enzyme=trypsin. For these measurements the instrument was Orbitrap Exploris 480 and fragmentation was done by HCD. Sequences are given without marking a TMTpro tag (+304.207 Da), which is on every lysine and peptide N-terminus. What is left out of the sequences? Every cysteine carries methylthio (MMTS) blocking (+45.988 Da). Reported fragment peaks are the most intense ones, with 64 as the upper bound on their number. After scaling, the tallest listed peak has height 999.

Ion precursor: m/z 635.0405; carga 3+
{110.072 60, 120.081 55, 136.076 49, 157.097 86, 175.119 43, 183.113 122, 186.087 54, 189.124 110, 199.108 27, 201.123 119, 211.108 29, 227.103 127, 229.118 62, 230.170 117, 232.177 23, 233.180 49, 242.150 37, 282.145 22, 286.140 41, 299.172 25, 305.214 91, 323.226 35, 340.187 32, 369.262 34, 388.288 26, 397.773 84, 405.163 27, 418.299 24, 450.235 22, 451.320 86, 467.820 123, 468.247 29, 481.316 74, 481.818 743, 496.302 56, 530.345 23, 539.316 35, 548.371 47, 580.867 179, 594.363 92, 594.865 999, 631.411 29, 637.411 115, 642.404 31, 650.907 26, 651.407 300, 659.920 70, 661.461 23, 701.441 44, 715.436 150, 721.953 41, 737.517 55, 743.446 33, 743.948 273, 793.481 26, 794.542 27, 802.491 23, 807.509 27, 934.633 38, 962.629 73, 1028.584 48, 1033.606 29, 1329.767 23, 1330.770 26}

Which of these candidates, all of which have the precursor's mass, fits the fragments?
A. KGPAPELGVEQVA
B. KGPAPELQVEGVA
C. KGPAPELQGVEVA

It's C: KGPAPELQGVEVA.

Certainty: 0.99
Identified fragments: 189.124 (y2); 737.517 (b1); 369.262 (b1(2+)); 794.542 (b2); 397.773 (b2(2+)); 962.629 (b4); 481.818 (b4(2+)); 530.345 (b5(2+)); 594.865 (b6(2+)); 651.407 (b7(2+)); 715.436 (b8(2+)); 743.948 (b9(2+)); 793.481 (b10(2+)); 642.404 (b7-H2O(2+)); 934.633 (a4); 157.097 (internal GV); 186.087 (internal QG); 199.108 (internal PE-CO); 201.123 (internal VE-CO); 211.108 (internal VE-H2O); 227.103 (internal PE); 229.118 (internal VE); 242.150 (internal LQ); 286.140 (internal GVE); 299.172 (internal LQG); 340.187 (internal PEL); 468.247 (internal PELQ); 305.214 (cleaved tag)